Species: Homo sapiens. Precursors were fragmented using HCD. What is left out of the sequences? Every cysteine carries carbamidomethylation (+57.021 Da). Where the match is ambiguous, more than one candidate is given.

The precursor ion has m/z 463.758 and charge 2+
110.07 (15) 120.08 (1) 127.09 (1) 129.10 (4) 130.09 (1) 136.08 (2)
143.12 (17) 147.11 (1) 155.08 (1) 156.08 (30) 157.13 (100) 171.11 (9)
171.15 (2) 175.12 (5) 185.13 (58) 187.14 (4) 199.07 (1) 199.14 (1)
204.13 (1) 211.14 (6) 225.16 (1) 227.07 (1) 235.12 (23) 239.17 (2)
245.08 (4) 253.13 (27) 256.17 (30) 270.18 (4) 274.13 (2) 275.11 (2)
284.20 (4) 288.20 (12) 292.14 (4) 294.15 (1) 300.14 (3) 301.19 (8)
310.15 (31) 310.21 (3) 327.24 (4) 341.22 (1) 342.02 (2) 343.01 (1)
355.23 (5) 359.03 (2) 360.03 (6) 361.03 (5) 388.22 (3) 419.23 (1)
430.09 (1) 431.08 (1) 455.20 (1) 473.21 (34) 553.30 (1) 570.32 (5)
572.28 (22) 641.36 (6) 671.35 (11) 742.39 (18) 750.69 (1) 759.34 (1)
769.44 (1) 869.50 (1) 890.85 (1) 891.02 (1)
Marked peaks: 110.07: H immonium; 127.09: internal GP-CO; 136.08: Y immonium; 143.12: internal AV-CO; 155.08: internal GP; 156.08: y1+; 157.13: a2+; 171.11: internal AV; 171.15: internal VV-CO; 185.13: b2+; 199.14: internal VV; 235.12: y2-H2O+; 253.13: y2+; 256.17: b3+; 270.18: internal AVV; 284.20: internal LAV; 292.14: y3-H2O+; 310.15: y3+; 327.24: a4+; 355.23: b4+; 419.23: internal VVYG; 455.20: y4-H2O+; 473.21: y4+; 572.28: y5+; 671.35: y6+; 742.39: y7+
Leading candidate: ALAVVYGPH
ID confidence: near certain, 99%
Runners-up: n/a
Modified residues: none | Molecular formula: C44H67N11O11 | Calculated monoisotopic mass: 925.5022 Da | Bonds covered: 7 of 8 | Protein's organism: Homo sapiens | Precursor neutral mass: 925.501 Da | Order taken from the database: A1-L2